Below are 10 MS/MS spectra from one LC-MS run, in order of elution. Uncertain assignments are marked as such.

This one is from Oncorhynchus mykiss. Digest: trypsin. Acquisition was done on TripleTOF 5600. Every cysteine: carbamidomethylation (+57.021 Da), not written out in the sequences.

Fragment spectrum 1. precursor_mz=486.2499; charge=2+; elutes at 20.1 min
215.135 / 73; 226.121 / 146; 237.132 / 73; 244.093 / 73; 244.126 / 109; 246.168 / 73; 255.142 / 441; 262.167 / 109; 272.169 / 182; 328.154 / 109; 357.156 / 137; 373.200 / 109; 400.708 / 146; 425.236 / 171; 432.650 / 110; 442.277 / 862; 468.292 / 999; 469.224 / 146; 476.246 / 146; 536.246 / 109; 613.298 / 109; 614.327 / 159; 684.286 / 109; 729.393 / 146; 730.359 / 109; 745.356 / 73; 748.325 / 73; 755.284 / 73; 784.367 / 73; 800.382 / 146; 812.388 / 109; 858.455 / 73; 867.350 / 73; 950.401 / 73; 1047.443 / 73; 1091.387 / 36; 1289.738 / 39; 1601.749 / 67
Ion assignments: -
Match: unknown

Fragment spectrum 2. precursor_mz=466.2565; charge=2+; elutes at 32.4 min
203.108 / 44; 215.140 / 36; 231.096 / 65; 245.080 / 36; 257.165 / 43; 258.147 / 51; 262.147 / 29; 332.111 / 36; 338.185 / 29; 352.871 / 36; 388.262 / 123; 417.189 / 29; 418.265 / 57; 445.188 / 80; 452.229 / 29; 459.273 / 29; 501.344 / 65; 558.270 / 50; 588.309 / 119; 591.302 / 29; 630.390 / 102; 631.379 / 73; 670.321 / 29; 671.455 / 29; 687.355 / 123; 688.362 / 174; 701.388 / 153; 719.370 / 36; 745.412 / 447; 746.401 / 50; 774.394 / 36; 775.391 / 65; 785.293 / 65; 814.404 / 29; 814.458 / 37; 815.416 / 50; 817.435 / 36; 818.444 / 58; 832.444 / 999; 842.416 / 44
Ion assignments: [(388.262, "y3"), (501.344, "y4"), (630.390, "y5"), (745.412, "y6"), (832.444, "y7"), (257.165, "y2-H2O"), (258.147, "y2-NH3"), (815.416, "y7-NH3"), (245.080, "DE internal"), (332.111, "SDE internal")]
Match: VSDELLQK - 95%
Chemical formula: C40H70N10O15; Monoisotopic mass: 930.5022 Da; Bonds covered: 5 of 7; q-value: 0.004

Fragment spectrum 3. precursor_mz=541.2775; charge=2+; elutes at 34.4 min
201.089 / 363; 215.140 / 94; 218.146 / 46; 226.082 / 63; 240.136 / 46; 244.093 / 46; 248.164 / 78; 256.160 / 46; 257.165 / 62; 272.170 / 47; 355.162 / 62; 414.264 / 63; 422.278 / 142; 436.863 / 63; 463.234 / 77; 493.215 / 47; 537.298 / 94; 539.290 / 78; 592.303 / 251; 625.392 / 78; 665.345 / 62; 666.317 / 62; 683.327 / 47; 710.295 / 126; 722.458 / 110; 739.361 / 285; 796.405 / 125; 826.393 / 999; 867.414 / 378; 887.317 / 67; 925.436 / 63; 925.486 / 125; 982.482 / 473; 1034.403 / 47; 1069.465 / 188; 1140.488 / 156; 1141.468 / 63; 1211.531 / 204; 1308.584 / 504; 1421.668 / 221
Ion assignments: [(739.361, "y6"), (826.393, "y7"), (463.234, "y8++"), (982.482, "y9")]
Match: VGVSFSQETK - 99%
Chemical formula: C47H76N12O17; Monoisotopic mass: 1080.5451 Da; Bonds covered: 4 of 9; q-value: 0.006

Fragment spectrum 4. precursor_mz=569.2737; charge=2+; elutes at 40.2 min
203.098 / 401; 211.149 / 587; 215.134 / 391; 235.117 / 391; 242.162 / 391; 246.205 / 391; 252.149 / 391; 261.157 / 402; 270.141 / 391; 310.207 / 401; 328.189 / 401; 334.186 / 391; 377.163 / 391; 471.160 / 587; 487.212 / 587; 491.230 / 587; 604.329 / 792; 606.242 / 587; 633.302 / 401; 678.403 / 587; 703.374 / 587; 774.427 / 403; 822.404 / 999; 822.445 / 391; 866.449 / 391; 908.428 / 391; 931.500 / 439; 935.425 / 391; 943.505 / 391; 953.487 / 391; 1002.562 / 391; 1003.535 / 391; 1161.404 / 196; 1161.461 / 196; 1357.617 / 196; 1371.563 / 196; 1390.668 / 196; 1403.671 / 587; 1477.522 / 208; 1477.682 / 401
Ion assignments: -
Match: no reliable match

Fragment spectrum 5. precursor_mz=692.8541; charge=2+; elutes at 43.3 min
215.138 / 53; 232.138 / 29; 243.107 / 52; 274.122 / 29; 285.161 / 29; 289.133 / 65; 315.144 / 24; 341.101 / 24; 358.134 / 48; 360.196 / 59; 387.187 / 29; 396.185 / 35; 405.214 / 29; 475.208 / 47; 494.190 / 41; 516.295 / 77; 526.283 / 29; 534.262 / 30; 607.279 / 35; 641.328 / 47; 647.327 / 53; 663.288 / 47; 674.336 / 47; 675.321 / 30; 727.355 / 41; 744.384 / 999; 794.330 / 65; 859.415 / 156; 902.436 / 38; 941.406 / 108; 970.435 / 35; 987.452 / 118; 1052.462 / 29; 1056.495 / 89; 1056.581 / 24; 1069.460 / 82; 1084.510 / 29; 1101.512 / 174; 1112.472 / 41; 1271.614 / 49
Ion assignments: -
Match: no peptide assigned

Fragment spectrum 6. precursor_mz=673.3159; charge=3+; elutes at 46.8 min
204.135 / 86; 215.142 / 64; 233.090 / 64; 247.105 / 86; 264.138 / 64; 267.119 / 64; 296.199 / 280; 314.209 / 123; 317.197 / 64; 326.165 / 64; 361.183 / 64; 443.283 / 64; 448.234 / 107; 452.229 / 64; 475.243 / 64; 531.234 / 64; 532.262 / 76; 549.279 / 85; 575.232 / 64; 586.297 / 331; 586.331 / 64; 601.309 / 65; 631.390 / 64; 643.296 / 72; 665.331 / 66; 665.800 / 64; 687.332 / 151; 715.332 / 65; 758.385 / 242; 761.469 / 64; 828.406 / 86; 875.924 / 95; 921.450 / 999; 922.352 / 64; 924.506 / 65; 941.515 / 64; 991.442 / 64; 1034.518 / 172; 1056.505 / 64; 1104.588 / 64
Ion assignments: [(448.234, "y4"), (549.279, "y5"), (687.332, "y13++"), (215.142, "b2"), (314.209, "b3"), (532.262, "y5-NH3"), (296.199, "b3-H2O")]
Match: TIVEDSQPPTCGSPTATEK - 55%

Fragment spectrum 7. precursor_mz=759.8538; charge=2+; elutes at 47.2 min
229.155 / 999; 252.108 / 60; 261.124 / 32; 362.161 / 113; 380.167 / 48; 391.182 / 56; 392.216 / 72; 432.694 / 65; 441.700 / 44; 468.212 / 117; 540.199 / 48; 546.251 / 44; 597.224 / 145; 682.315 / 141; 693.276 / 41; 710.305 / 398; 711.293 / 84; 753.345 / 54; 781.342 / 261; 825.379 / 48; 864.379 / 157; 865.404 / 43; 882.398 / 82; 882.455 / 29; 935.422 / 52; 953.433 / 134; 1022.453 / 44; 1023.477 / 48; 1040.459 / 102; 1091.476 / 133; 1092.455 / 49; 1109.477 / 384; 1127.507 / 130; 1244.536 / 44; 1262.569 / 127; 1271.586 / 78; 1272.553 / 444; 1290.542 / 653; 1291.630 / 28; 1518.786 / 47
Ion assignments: -
Match: unknown

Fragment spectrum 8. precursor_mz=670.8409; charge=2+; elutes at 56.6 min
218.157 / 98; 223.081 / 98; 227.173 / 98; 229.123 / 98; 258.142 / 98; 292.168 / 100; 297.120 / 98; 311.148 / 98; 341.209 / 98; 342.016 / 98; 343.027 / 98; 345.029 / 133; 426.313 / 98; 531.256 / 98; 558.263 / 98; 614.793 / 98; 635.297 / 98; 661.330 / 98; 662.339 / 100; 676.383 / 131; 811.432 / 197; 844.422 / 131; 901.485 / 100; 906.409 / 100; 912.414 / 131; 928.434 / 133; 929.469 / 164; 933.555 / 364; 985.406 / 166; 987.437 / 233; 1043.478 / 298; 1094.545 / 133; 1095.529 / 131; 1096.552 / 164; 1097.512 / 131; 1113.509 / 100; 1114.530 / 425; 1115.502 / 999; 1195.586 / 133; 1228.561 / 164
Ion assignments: -
Match: none found

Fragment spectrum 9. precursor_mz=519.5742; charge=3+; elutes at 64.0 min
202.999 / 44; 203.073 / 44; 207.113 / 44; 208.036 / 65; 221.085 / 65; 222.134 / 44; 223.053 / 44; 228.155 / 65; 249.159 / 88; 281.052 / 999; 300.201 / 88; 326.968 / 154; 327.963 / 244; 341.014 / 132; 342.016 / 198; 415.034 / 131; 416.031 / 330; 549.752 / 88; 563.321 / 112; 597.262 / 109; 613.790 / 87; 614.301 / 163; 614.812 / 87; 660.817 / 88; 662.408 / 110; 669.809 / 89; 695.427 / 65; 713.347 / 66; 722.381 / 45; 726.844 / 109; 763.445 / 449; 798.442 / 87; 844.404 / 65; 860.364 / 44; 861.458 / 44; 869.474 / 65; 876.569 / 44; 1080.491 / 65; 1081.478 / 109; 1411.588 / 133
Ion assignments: -
Match: no peptide assigned

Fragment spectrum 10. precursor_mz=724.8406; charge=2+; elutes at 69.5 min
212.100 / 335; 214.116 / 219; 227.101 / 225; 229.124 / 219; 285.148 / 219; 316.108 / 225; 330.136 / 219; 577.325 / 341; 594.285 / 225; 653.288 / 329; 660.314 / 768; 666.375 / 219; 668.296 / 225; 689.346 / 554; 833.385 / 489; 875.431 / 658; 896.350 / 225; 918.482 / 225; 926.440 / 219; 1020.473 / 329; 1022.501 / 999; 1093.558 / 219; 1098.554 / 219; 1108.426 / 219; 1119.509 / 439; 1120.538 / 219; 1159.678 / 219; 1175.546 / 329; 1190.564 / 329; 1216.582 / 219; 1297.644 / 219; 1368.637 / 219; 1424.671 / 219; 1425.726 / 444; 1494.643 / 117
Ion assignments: [(689.346, "y5"), (875.431, "y6"), (1022.501, "y7"), (1190.564, "y9")]
Match: GSNPAFWWVNDR - 75%